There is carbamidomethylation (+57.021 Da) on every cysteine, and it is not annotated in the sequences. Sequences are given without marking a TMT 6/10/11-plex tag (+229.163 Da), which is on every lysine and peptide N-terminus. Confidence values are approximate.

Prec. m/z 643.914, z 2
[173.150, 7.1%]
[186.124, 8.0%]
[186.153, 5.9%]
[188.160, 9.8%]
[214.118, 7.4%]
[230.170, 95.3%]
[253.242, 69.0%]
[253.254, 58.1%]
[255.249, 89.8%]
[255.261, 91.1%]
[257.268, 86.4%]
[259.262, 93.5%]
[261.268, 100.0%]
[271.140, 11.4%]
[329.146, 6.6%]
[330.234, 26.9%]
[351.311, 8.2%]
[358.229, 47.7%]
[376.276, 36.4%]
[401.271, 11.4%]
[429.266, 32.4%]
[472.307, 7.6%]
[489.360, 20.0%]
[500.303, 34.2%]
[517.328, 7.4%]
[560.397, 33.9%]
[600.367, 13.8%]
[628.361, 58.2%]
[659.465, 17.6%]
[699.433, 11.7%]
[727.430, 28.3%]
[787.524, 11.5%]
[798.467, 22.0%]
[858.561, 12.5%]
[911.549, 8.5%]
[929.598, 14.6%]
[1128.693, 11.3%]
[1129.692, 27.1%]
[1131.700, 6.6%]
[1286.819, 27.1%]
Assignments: whole tag 230.170, internal AAQ 271.140, y4^2+ 330.234, b1 358.229, y1 376.276, a2 401.271, b2 429.266, a3 472.307, y2 489.360, b3 500.303, y3 560.397, a4 600.367, b4 628.361, y4 659.465, a5 699.433, b5 727.430, y5 787.524, b6 798.467, y6 858.561, b7 911.549, y7 929.598, precursor 1286.819
Sequences that fit:
1. QAAQVALK (secure, 99%)
Modified residues: only the fixed ones
Molecular formula: C52[13C]8H105N13[15N]2O15
Protein match: Pyridine nucleotide-disulfide oxidoreductase domain-containing protein 2 (MGAL_10B050469, A0A8B6HIQ6)
Protein's organism: Mytilus galloprovincialis
Order not fixed by the main ion series: none

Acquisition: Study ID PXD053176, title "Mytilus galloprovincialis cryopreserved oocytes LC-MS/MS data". Sample: Mytilus galloprovincialis. The proteins had been digested by trypsin. The spectra were recorded on LTQ Orbitrap Elite.